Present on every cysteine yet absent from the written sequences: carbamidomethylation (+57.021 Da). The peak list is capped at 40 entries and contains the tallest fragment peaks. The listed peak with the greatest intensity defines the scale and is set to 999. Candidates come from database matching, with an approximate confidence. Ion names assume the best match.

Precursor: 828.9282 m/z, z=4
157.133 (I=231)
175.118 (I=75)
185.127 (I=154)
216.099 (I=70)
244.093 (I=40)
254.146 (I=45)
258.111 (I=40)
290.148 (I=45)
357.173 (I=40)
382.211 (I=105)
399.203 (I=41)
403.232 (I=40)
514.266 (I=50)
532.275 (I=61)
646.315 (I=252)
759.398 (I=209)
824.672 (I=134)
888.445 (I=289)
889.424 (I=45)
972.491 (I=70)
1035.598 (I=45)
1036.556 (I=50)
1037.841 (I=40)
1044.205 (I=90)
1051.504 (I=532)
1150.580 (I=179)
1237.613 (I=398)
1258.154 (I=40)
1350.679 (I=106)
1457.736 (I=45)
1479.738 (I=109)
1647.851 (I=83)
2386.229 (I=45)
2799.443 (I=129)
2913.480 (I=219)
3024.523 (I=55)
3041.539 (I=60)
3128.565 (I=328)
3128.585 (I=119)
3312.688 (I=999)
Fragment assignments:
* 157.13 = a(2)
* 175.12 = y(1)
* 185.13 = b(2)
* 216.10 = int(SQ)
* 244.09 = int(EN)
* 254.15 = b(3)-H2O
* 258.11 = int(QE)
* 290.15 = y(2)
* 382.21 = b(4)-H2O
* 399.20 = int(NGNI)
* 403.23 = y(3)
* 514.27 = b(5)
* 532.28 = y(4)
* 646.32 = y(5)
* 759.40 = y(6)
* 824.67 = precursor-NH3++++
* 888.45 = y(7)
* 1051.50 = y(8)
* 1150.58 = y(9)
* 1237.61 = y(10)
* 1258.15 = y(21)++
* 1350.68 = y(11)
* 1479.74 = y(12)
* 2386.23 = y(20)
* 2799.44 = y(24)
* 2913.48 = y(25)
* 3024.52 = y(26)-NH3
* 3041.54 = y(26)
* 3128.57 = y(27)
* 3312.69 = precursor
Interpretation: ALSQNGNIENPRPSKVQELSVYEINELDR, probability 99%
Modifications: none
Chemical formula: C141H230N42O50
Precursor error: +2.7 ppm
Backbone bonds with an ion: 18 of 28
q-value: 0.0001
Order taken from the database: A1-L2, G6-I8, N10-Q17

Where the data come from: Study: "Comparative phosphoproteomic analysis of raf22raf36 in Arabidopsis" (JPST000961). The sample was obtained from Arabidopsis thaliana. Peptides were generated by digestion with trypsin. Mass spectrometer: TripleTOF 5600.